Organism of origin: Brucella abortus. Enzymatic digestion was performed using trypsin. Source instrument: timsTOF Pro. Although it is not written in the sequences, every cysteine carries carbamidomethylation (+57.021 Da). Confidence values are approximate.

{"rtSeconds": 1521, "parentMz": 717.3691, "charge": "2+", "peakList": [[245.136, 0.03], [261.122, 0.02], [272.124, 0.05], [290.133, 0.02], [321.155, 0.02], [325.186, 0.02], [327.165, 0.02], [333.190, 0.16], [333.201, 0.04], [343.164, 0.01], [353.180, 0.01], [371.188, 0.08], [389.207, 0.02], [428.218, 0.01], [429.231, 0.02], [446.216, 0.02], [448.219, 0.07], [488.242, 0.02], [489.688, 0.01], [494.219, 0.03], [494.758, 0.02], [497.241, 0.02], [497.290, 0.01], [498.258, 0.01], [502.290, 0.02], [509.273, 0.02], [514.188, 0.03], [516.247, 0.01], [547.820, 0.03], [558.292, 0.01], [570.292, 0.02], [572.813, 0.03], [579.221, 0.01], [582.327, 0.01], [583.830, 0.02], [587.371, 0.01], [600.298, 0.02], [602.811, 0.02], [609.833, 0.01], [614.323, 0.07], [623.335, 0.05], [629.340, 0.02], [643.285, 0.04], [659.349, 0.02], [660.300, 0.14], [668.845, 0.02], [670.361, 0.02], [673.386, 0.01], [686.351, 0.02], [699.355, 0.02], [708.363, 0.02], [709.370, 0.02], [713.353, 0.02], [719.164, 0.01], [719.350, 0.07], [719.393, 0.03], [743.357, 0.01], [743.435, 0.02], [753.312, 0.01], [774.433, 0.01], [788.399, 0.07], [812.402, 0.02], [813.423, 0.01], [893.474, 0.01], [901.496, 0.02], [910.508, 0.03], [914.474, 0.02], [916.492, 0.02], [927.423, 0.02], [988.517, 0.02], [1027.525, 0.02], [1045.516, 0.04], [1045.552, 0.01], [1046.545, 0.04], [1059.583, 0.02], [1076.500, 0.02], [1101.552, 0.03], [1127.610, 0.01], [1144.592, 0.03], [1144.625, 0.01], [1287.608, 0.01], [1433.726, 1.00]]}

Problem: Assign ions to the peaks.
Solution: 333.190 -> y2+ +WK, 448.219 -> y3+ +D, 660.300 -> y5+ +PD, 788.399 -> y6+ +K, 988.517 -> y8+ +SI, 494.758 -> y8++, 1045.516 -> y9+ +G, 1144.592 -> y10+ +V, 572.813 -> y10++, 623.335 -> y11++ +T, 290.133 -> b3+ +TST, 389.207 -> b4+ +V, 446.216 -> b5+ +G, 774.433 -> b8+ +SIK, 1101.552 -> b11+ +PDD, 1287.608 -> b12+ +W, 643.285 -> y5-NH3+, 1027.525 -> y9-H2O+, 614.323 -> y11-H2O++, 272.124 -> b3-H2O+, 371.188 -> b4-H2O+, 428.218 -> b5-H2O+, 708.363 -> parent-H2O++, 1433.726 -> parent+

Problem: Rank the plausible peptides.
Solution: TSTVGSIKPDDWK
Confidence in the match: 0.99

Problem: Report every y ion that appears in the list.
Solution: y2, y3, y5, y6, y8, y9, y10 and y11.